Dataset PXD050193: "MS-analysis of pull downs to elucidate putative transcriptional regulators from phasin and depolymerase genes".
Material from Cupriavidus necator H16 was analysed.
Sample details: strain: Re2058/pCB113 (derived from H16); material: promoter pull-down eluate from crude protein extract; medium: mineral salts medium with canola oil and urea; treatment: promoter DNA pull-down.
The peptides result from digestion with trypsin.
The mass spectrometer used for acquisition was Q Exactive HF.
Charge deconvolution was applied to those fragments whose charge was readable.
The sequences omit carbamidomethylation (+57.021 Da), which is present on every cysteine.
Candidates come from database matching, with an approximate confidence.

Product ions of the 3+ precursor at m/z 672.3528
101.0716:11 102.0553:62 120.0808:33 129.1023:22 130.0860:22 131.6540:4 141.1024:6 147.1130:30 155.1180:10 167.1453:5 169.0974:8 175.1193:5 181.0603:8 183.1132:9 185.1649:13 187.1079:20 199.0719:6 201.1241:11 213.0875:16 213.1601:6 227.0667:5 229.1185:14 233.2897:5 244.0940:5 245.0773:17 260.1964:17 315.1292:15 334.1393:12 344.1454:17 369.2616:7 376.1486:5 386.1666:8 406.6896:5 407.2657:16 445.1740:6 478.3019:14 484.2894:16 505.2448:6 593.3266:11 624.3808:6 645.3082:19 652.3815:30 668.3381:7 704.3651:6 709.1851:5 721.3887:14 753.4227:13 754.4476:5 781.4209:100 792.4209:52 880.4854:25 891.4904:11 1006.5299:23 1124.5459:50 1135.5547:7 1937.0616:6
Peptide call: LVRDPAEVEDVAQDAFIK
Confidence: very high, 99%
Molecular formula: C89H143N23O30 | Precursor mass error: -0.3 ppm | Matched intensity: 85% | From protein: RNA polymerase sigma factor (rpoE1, Q0K8M5) | Residues: 40-57 | Species: Cupriavidus necator | Precursor neutral mass: 2014.037 Da
Fragment annotation: 781.4209 b7; 102.0553 immonium E; 792.4209 y7; 1124.5459 b10; 120.0808 immonium F; 147.1130 y1; 652.3815 b6; 880.4854 b8; 1006.5299 y9; 130.0860 y1-NH3; 129.1023 y1-H2O; 260.1964 y2; 344.1454 internal-VED; 245.0773 internal-ED; 407.2657 y3; 484.2894 b4; 213.0875 internal-DP; 315.1292 internal-AQD; 478.3019 y4; 721.3887 y6; 229.1185 internal-EV; 753.4227 a7; 185.1649 a2; 334.1393 internal-DAF; 101.0716 immonium Q; 201.1241 internal-EV-CO; 891.4904 y8; 593.3266 y5; 386.1666 internal-AQDA; 169.0974 internal-PA; 369.2616 b3; 1135.5547 y10; 704.3651 y6-NH3; 213.1601 b2; 624.3808 a6; 141.1024 internal-PA-CO; 227.0667 internal-ED-H2O; 244.0940 internal-QD